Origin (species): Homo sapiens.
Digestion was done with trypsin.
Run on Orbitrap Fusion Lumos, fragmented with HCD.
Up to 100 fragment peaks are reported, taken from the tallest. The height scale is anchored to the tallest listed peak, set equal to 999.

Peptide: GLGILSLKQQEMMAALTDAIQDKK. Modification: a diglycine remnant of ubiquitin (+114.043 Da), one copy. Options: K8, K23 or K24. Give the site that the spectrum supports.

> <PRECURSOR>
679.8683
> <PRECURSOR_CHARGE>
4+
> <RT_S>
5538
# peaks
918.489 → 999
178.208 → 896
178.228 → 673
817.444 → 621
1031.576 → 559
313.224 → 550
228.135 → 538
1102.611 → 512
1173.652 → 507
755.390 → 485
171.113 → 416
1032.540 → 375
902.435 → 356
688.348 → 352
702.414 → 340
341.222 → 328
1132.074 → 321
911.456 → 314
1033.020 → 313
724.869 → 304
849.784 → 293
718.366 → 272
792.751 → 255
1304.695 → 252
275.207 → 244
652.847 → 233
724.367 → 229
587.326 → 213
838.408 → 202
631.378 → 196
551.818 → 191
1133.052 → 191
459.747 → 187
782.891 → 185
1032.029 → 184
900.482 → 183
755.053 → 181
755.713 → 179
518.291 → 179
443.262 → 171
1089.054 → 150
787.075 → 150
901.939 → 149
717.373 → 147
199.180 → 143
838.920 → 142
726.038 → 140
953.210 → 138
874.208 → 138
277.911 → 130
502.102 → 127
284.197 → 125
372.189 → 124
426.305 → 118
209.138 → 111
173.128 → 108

The modification resides on K8; written in full, GLGILSLK[GG]QQEMMAALTDAIQDKK. Ion(s) y7 at 817.444, y8 at 918.489 and y9 at 1031.576: match for K8, no match for K23. K8, not K24, is consistent with y7 at 817.444, y8 at 918.489 and y9 at 1031.576.

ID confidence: secure, 99%
Fragment assignments: 171.113 b2, 228.135 b3, 275.207 y2, 284.197 internal-LGI, 313.224 a4, 341.222 b4, 372.189 internal-QDK, 443.262 internal-SLK[GG], 459.747 y8 2+, 518.291 y4, 587.326 y11 2+, 631.378 y5, 652.847 y12 2+, 688.348 y17 3+, 702.414 y6, 718.366 y13 2+, 726.038 y18 3+, 755.053 y19 3+, 782.891 y14 2+, 792.751 y20 3+, 817.444 y7, 838.408 y15-NH3 2+, 900.482 y8-H2O, 901.939 y16-H2O 2+, 902.435 y16-NH3 2+, 918.489 y8, 1031.576 y9, 1032.029 y17 2+, 1102.611 y10, 1132.074 y19 2+, 1173.652 y11, 1304.695 y12